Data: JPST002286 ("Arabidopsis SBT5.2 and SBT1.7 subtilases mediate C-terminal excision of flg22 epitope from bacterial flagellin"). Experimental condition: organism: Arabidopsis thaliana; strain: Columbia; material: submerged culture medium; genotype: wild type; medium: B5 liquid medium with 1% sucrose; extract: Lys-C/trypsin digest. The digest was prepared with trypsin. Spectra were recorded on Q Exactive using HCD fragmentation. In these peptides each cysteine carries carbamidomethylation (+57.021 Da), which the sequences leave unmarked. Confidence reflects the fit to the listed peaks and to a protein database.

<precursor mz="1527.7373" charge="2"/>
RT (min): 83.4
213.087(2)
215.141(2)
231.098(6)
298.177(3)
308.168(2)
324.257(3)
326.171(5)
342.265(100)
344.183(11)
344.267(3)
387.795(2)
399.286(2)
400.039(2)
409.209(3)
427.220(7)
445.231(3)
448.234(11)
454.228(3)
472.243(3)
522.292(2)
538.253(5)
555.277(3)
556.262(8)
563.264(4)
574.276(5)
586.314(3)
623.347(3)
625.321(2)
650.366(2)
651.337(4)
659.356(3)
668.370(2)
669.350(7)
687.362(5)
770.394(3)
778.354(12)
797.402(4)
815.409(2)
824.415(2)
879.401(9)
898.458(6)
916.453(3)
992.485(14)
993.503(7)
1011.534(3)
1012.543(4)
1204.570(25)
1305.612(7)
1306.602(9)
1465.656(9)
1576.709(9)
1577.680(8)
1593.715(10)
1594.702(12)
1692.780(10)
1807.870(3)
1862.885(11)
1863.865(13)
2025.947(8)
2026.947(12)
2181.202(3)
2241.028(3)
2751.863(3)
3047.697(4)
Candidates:
* TELTELQTLYGLVQCTPDLTSQDCLR: confident
PTMs: only the fixed ones; Molecular formula: C129H212N34O47S2; Error: -2.8 ppm; Share of listed intensity explained: 50%; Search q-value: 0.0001
Peak labels:
213.087(2) (b2-H2O)
215.141(2) (int LT)
231.098(6) (b2)
298.177(3) (?)
308.168(2) (?)
324.257(3) (?)
326.171(5) (b3-H2O)
342.265(100) (?)
344.183(11) (b3)
344.267(3) (?)
387.795(2) (?)
399.286(2) (?)
400.039(2) (?)
409.209(3) (?)
427.220(7) (b4-H2O)
445.231(3) (b4)
448.234(11) (y3)
454.228(3) (?)
472.243(3) (int TELQ)
522.292(2) (?)
538.253(5) (?)
555.277(3) (?)
556.262(8) (b5-H2O)
563.264(4) (y4)
574.276(5) (b5)
586.314(3) (?)
623.347(3) (?)
625.321(2) (?)
650.366(2) (?)
651.337(4) (?)
659.356(3) (?)
668.370(2) (?)
669.350(7) (b6-H2O)
687.362(5) (b6)
770.394(3) (?)
778.354(12) (y6)
797.402(4) (b7-H2O)
815.409(2) (b7)
824.415(2) (?)
879.401(9) (y7)
898.458(6) (b8-H2O)
916.453(3) (b8)
992.485(14) (y8)
993.503(7) (?)
1011.534(3) (b9-H2O)
1012.543(4) (b9-H2O isotope)
1204.570(25) (y10)
1305.612(7) (y11)
1306.602(9) (?)
1465.656(9) (y12)
1576.709(9) (?)
1577.680(8) (?)
1593.715(10) (y13)
1594.702(12) (?)
1692.780(10) (y14)
1807.870(3) (?)
1862.885(11) (y16)
1863.865(13) (?)
2025.947(8) (y17)
2026.947(12) (y17 isotope)
2181.202(3) (?)
2241.028(3) (?)
2751.863(3) (?)
3047.697(4) (?)